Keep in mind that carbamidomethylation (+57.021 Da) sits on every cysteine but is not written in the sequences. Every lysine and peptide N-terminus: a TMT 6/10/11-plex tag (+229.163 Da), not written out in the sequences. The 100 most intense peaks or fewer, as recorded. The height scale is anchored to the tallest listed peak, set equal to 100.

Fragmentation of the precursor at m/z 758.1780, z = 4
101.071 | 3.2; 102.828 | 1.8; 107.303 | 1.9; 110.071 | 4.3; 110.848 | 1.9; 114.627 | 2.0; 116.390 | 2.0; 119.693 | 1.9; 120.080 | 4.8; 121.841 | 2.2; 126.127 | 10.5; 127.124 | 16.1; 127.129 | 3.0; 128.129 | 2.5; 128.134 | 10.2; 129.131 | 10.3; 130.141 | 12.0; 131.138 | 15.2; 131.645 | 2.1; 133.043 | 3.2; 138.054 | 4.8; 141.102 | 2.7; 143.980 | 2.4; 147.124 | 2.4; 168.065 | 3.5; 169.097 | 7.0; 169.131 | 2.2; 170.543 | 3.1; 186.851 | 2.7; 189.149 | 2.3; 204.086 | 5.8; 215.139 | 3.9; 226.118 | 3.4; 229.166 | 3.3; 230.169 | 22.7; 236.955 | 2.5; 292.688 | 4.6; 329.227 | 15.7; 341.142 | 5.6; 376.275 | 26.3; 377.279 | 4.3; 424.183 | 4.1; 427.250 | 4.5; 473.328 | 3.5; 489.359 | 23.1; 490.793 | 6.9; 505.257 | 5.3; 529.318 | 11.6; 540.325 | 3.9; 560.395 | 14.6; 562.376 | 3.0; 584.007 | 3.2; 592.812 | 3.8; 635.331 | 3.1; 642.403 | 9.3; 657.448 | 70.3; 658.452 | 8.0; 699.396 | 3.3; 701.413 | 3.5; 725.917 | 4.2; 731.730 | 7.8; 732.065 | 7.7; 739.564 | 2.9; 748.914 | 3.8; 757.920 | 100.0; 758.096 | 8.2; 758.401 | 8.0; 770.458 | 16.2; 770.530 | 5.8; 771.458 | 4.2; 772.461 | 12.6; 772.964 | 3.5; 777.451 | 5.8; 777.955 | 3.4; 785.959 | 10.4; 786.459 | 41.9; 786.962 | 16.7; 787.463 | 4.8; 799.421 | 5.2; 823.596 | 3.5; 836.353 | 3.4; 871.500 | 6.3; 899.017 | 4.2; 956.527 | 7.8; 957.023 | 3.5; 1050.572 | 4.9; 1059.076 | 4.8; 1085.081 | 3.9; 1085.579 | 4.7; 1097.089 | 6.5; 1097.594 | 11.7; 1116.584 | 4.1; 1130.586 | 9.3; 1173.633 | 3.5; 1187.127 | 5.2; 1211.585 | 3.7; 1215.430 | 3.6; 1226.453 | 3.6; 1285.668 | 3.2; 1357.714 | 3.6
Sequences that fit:
#1 GLELQTQQSKPQDTSCLPALK 0.99
Modified residues: only the fixed ones
Molecular formula: C123[13C]12H228N31[15N]3O41S
Calculated monoisotopic mass: 3028.6836 Da
Mass error: -0.2 ppm
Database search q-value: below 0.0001
Protein: Pitrilysin metalloproteinase 1 (PITRM1, A0ABI7Z466)
Species: Felis catus
Neutral mass: 3028.683 Da
Residues whose order the peaks leave open: G1-E3, Q7-K10, P11-Q12, T14-S15
Identified fragments: 376.275 -> y1 | 489.359 -> y2 | 560.395 -> y3 | 657.448 -> y4 | 329.227 -> y4++ | 770.530 -> y5 | 529.318 -> b3 | 642.403 -> b4 | 770.458 -> b5 | 871.500 -> b6 | 786.459 -> b10++ | 899.017 -> b12++ | 956.527 -> b13++ | 1050.572 -> b15++ | 1130.586 -> b16++ | 1187.127 -> b17++ | 777.451 -> b10-H2O++ | 141.102 -> int(PA-CO) | 169.097 -> int(PA) | 226.118 -> int(PQ) | 341.142 -> int(PQD) | 701.413 -> int(QQSK) | 101.071 -> imm Q | 133.043 -> imm C(cam) | 230.169 -> tag ion | 126.127 -> reporter ion | 127.124 -> reporter ion | 127.129 -> reporter ion | 128.129 -> reporter ion | 128.134 -> reporter ion | 129.131 -> reporter ion | 130.141 -> reporter ion | 131.138 -> reporter ion | 377.279 -> y1 isotope | 658.452 -> y4 isotope | 771.458 -> b5 isotope | 777.955 -> b10-H2O++ isotope | 786.962 -> b10++ isotope | 787.463 -> b10++ 2nd isotope | 957.023 -> b13++ isotope

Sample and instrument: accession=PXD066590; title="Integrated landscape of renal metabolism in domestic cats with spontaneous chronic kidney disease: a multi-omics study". Sample organism: Felis catus. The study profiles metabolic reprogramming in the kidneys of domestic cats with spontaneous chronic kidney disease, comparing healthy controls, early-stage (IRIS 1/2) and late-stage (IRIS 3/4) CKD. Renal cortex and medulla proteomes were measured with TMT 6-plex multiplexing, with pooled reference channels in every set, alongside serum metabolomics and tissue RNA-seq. Recorded for this sample: material: kidney cortex. Cleavage enzyme: trypsin. The peptides were measured on Orbitrap Fusion Lumos.